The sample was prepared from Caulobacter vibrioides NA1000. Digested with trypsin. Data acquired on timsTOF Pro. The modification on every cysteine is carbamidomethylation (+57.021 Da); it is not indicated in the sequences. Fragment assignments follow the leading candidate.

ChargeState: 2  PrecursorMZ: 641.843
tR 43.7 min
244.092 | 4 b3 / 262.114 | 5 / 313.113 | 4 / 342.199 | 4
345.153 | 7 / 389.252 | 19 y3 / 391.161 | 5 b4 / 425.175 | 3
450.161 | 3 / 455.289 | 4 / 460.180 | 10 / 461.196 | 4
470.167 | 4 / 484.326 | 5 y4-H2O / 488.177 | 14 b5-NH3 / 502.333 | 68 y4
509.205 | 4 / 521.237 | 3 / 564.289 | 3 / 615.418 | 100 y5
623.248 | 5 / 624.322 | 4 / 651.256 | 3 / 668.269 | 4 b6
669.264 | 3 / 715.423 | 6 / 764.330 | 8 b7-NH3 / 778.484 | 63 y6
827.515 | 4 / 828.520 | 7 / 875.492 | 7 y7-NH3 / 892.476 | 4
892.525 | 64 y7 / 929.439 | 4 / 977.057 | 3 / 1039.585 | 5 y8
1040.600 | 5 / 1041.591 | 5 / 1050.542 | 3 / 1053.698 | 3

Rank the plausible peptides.
GDAFNYLLTLR (very high, 99%)

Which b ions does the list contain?
b3, b4 and b6.

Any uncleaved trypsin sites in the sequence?
None were missed.

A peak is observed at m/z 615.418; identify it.
The peak at m/z 615.418 belongs to y5, i.e. the last 5 residues (LLTLR), charge 1+.

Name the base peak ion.
m/z 615.418 represents y5, namely the last 5 residues (LLTLR), charge 1+.